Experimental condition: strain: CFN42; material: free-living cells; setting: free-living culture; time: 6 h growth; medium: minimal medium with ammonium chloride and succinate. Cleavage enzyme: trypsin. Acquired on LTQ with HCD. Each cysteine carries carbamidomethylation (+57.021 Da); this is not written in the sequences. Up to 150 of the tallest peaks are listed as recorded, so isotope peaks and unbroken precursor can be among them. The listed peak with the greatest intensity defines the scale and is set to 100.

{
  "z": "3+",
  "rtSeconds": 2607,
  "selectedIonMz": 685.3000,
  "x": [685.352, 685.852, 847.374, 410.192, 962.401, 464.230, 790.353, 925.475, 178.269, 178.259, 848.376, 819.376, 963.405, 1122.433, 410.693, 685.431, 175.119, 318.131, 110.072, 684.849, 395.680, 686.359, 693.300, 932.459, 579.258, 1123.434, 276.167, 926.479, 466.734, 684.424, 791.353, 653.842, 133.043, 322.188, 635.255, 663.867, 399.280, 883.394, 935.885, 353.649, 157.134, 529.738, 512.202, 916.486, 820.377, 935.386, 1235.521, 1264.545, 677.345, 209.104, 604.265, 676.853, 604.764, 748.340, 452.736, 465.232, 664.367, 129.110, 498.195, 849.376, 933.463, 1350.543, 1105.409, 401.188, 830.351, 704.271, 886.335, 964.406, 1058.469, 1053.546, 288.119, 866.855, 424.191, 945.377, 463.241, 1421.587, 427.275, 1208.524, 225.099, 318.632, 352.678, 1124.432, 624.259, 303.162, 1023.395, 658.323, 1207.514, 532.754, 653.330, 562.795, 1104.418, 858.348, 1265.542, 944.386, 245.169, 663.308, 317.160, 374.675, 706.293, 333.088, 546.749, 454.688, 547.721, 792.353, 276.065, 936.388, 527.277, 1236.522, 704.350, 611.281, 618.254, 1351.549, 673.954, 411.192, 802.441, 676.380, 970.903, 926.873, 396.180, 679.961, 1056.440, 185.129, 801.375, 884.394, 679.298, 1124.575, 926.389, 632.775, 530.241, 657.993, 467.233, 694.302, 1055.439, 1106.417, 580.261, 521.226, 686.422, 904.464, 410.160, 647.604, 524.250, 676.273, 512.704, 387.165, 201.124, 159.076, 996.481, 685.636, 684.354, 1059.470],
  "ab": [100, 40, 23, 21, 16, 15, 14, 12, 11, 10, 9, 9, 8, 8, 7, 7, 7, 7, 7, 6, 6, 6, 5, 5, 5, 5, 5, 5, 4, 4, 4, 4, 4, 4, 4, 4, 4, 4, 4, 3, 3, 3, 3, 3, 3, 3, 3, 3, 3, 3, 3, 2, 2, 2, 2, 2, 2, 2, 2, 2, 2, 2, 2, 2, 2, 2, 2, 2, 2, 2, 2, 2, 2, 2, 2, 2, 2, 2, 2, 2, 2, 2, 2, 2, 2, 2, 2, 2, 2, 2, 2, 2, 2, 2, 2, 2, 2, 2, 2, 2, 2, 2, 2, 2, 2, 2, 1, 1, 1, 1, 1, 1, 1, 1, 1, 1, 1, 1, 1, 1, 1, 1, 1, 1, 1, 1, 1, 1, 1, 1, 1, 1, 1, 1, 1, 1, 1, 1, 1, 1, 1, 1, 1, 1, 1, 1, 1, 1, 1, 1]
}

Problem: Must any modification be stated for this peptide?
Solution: No modifications to list.

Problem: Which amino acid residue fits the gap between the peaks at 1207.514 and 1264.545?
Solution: The residue mass of glycine (G) is 57.021, which matches the gap of 57.031.

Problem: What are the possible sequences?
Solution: IAHSSHADLCDGPNDGMTR
Confidence: near certain
Could also be: none

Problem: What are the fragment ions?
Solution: 175.119 is y1 | 276.167 is y2 | 464.230 is y4 | 579.258 is y5 | 693.300 is y6 | 790.353 is y7 | 395.680 is y7 2+ | 847.374 is y8 | 424.191 is y8 2+ | 962.401 is y9 | 1122.433 is y10 | 1235.521 is y11 | 1350.543 is y12 | 1421.587 is y13 | 866.855 is y16 2+ | 935.386 is y17 2+ | 970.903 is y18 2+ | 647.604 is y18 3+ | 185.129 is b2 | 322.188 is b3 | 317.160 is b6 2+ | 704.350 is b7 | 352.678 is b7 2+ | 819.376 is b8 | 410.192 is b8 2+ | 932.459 is b9 | 466.734 is b9 2+ | 546.749 is b10 2+ | 1207.514 is b11 | 604.265 is b11 2+ | 1264.545 is b12 | 632.775 is b12 2+ | 676.273 is y6-NH3 | 387.165 is y7-NH3 2+ | 830.351 is y8-NH3 | 944.386 is y9-H2O | 945.377 is y9-NH3 | 1104.418 is y10-H2O | 1105.409 is y10-NH3 | 858.348 is y16-NH3 2+ | 926.389 is y17-H2O 2+ | 926.873 is y17-NH3 2+ | 401.188 is b8-H2O 2+ | 157.134 is a2 | 904.464 is a9 | 679.298 is precursor-H2O 3+ | 209.104 is AH internal | 225.099 is HS internal | 276.065 is CD internal | 333.088 is CDG internal | 110.072 is immonium H | 133.043 is immonium C(cam) | 396.180 is y7 2+ 13C | 410.693 is b8 2+ 13C | 411.192 is b8 2+ 13C2 | 465.232 is y4 13C | 467.233 is b9 2+ 13C | 580.261 is y5 13C | 604.764 is b11 2+ 13C | 694.302 is y6 13C | 791.353 is y7 13C | 792.353 is y7 13C2 | 820.377 is b8 13C | 848.376 is y8 13C | 849.376 is y8 13C2 | 933.463 is b9 13C | 935.885 is y17 2+ 13C | 936.388 is y17 2+ 13C2 | 963.405 is y9 13C | 964.406 is y9 13C2 | 1106.417 is y10-NH3 13C | 1123.434 is y10 13C | 1124.432 is y10 13C2 | 1208.524 is b11 13C | 1236.522 is y11 13C | 1265.542 is b12 13C | 1351.549 is y12 13C